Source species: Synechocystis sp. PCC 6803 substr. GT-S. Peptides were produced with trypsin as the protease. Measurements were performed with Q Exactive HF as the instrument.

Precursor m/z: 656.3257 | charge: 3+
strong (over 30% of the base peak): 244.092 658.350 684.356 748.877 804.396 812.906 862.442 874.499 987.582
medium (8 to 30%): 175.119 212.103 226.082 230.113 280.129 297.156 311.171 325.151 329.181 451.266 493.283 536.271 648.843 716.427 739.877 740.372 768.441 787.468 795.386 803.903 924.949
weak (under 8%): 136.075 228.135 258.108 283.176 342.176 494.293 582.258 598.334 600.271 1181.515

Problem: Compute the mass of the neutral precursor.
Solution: The m/z less the proton mass (1.00728), all multiplied by 3, is 1965.955 Da.

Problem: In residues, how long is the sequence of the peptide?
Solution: 16 residues in total.

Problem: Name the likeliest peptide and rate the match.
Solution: ENVQEANREELGFYIR
Probability correct: 0.99
Could also be: none close

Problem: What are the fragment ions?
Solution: 812.91 [y13^2], 748.88 [y12^2], 684.36 [y11^2], 862.44 [y14^2], 244.09 [b2], 804.40 [y13-NH3^2], 226.08 [b2-H2O], 325.15 [b3-H2O], 768.44 [y6], 648.84 [y10^2], 175.12 [y1], 740.37 [y12-H2O^2 M+1], 803.90 [y13-H2O^2], 230.11 [int QE-CO], 739.88 [y12-H2O^2], 451.27 [y3], 1181.52 [b10-H2O], 258.11 [int QE], 228.14 [int VQ], 598.33 [y4], 136.08 [immonium Y], 342.18 [int NVQ]

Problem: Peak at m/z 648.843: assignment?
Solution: Identity of m/z 648.843: y10^2 - the last 10 residues (NREELGFYIR), charge 2+.

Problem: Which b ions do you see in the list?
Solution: b2.

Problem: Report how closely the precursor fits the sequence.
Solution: Calculated m/z 656.3254 implies an error of +0.4 ppm.